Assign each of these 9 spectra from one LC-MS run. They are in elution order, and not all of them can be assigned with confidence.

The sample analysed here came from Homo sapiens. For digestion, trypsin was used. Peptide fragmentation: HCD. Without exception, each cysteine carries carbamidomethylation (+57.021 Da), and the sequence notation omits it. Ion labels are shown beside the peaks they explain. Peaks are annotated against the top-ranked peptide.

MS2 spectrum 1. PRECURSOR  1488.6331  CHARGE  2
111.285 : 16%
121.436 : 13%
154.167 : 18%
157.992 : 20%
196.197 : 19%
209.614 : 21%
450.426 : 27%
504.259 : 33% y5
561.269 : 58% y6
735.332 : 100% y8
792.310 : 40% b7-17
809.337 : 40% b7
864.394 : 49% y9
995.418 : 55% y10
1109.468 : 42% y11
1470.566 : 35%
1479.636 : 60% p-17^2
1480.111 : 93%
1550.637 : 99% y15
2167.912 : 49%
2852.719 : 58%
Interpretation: QSSYSQQPYNNQGQQQNMESSGSQGGR via the M+1 peak - likely, 65%; or QSSYSQQPYN[+0.9840]NQGQQQNMESSGSQGGR - long shot, 10%; or QSSYSQQPYNN[+0.9840]QGQQQNMESSGSQGGR - long shot, 5%; or QSSYSQQPYNNQ[+0.9840]GQQQNMESSGSQGGR - long shot, 5%

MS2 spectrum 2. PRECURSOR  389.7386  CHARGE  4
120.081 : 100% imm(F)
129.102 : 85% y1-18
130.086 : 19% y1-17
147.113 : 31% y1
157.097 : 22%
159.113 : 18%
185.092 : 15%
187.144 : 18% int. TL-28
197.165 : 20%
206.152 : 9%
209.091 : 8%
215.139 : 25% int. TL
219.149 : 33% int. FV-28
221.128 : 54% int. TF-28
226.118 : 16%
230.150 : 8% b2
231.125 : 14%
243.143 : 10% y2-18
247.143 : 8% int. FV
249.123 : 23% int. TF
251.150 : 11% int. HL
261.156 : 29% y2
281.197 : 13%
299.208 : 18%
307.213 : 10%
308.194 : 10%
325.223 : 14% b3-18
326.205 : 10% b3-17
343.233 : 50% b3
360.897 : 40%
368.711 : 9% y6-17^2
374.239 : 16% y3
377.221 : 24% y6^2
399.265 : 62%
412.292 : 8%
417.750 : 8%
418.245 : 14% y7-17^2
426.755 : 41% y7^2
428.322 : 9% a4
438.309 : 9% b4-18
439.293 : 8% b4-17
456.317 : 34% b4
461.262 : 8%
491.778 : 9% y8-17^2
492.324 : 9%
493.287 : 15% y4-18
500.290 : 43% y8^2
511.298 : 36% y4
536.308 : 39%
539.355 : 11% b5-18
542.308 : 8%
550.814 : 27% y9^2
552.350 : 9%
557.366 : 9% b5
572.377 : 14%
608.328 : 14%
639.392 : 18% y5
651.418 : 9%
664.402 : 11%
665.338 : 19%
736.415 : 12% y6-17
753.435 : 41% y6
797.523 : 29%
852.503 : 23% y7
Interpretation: KTLITFVNKHLNK - near certain, 99%

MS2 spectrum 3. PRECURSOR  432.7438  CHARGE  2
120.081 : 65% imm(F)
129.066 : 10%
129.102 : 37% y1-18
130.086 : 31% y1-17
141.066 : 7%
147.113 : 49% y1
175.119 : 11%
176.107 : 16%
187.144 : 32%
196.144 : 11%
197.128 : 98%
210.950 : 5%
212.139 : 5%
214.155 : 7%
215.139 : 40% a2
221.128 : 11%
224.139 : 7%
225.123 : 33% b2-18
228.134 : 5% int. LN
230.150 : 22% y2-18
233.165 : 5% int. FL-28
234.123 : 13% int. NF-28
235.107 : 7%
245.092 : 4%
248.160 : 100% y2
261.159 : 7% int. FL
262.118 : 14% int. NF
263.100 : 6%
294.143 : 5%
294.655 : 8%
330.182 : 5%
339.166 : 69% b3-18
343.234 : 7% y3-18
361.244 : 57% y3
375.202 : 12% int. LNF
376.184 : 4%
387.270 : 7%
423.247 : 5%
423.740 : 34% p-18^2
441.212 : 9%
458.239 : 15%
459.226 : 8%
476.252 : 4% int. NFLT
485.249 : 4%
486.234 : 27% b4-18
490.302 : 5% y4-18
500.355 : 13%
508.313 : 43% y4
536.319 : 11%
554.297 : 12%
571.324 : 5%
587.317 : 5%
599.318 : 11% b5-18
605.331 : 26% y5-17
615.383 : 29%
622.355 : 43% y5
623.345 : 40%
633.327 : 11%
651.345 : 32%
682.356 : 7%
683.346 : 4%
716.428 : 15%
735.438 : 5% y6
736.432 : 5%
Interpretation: Q[+0.9840]LNFLTK - very likely, 90%; or QLN[+0.9840]FLTK - long shot, 10%
Localization is not certain.

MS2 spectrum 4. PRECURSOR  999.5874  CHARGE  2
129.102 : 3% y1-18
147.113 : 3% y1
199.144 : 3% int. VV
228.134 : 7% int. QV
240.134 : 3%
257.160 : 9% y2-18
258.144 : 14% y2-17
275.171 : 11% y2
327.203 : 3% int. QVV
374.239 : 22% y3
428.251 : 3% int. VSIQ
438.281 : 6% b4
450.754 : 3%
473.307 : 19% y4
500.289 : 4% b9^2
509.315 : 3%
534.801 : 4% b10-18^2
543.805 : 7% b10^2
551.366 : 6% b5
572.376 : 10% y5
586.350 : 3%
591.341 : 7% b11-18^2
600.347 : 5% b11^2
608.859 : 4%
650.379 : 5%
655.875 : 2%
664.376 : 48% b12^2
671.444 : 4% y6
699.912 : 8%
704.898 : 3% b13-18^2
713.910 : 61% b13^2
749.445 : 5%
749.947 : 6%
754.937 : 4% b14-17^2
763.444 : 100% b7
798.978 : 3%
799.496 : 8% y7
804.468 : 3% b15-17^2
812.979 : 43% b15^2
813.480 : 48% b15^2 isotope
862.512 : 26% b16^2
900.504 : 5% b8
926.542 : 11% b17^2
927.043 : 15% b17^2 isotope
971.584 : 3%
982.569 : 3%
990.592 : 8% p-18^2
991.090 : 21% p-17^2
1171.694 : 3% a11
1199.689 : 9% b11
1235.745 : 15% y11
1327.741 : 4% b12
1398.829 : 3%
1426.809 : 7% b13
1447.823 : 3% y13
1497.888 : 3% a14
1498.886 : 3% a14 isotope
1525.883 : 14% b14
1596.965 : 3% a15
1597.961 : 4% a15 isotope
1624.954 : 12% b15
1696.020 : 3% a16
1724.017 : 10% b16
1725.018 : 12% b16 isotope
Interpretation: APIRLPDHVSIQVVVVQK - very likely, 90%

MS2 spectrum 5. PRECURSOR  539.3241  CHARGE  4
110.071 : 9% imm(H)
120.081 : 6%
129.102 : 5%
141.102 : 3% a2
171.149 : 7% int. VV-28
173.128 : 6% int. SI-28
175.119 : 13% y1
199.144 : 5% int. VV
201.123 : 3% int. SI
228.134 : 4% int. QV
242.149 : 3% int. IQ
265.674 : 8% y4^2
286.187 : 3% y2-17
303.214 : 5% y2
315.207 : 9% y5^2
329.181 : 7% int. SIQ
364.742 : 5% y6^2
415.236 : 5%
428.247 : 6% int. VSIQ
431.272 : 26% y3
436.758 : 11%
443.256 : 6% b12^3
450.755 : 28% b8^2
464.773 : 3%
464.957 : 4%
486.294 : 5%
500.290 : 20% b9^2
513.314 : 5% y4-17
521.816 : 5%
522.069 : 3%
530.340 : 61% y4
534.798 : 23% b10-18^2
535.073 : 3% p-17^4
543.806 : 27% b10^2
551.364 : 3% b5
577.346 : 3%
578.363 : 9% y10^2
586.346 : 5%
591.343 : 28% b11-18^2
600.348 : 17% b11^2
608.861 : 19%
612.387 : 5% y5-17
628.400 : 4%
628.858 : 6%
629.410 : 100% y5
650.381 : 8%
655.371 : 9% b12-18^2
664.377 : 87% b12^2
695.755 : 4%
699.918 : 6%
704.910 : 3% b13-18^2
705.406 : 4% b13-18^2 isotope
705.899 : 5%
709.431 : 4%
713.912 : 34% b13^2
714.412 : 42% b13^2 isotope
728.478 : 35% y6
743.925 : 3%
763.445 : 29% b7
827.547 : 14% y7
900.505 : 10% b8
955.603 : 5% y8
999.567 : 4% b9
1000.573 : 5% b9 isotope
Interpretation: APIRLPDHVSIQVVVVQKR - very likely, 90%

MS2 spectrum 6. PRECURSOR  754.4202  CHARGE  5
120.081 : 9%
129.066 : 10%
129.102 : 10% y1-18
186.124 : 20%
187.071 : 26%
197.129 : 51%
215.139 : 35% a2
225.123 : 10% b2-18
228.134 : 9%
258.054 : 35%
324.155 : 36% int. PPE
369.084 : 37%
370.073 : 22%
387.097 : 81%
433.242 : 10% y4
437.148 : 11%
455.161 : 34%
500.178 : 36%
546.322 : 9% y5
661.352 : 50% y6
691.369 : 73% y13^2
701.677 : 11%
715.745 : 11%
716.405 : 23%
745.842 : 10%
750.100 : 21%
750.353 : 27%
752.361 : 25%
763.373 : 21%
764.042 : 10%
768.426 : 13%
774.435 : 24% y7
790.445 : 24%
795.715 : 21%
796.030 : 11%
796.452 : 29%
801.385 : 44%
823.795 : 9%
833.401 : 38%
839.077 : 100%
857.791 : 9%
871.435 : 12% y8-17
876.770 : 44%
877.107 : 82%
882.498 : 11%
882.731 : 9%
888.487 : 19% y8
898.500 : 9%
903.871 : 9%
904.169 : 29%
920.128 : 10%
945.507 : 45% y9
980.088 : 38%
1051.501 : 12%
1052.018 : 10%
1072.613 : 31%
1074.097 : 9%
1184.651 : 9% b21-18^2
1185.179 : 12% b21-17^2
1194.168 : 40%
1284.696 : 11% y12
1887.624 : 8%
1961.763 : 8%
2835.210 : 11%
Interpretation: EIGELTQLKELHIQGNRLTVLPPELGNLDLTGQK via the M+1 peak - toss-up, 55%; or other - toss-up, 45%

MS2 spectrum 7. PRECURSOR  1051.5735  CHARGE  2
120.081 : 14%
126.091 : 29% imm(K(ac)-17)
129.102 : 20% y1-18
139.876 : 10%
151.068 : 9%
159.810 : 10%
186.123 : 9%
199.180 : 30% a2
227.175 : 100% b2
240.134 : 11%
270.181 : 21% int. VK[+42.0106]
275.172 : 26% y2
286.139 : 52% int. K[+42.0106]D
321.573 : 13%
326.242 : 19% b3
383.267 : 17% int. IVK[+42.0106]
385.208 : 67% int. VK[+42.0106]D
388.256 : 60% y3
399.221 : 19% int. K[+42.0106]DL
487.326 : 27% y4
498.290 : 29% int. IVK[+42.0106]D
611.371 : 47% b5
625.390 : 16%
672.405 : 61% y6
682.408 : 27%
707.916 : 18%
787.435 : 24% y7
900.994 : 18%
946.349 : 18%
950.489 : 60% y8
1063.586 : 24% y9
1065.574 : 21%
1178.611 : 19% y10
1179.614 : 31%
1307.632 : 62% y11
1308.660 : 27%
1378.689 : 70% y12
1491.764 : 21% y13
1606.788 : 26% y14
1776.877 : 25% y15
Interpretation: IIVK[+42.0106]DLAEDLYDGQVLQK - near certain, 99%

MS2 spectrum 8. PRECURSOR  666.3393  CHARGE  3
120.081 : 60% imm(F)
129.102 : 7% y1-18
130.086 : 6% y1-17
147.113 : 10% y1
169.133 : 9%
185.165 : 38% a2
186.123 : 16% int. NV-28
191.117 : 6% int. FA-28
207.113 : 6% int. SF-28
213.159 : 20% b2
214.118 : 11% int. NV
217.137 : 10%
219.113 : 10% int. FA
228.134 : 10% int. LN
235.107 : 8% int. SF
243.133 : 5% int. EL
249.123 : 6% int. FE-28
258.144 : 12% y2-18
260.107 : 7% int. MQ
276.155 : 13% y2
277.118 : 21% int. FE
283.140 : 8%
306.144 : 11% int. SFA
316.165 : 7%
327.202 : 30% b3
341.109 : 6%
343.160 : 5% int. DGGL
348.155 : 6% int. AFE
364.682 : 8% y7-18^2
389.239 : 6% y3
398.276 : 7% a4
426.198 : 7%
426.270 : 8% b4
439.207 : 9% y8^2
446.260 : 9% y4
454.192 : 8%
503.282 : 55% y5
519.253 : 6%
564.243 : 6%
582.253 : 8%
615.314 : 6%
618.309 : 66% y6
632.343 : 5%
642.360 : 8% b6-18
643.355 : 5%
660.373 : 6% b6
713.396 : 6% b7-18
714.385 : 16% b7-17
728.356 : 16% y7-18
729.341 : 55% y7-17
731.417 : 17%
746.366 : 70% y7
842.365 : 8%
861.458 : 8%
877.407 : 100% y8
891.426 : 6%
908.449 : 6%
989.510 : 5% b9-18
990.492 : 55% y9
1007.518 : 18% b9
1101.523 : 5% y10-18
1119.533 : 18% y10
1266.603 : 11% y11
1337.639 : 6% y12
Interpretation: VLNVSFAFELMQDGGLEK - near certain, 99%

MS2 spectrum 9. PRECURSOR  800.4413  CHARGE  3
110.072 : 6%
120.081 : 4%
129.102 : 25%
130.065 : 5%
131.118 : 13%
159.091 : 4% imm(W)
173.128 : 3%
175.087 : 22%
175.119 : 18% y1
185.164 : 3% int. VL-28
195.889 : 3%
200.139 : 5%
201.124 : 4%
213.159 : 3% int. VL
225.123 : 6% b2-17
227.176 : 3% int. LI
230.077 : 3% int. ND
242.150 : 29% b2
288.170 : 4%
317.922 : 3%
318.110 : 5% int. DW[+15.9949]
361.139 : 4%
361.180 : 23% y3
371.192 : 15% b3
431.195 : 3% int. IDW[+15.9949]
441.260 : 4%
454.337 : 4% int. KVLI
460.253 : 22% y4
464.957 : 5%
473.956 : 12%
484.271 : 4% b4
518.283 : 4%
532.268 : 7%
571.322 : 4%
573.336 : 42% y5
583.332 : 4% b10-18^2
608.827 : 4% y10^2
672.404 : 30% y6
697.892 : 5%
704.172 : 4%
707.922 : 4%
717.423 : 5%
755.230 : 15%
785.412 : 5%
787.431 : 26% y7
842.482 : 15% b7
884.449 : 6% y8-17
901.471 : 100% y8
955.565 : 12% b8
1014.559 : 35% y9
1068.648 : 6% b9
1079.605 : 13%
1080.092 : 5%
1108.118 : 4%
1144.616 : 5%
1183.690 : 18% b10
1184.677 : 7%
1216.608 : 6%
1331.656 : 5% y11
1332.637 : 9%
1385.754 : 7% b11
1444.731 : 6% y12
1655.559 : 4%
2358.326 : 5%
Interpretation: LQELMKVLIDW[+15.9949]INDVLVGER - near certain, 99%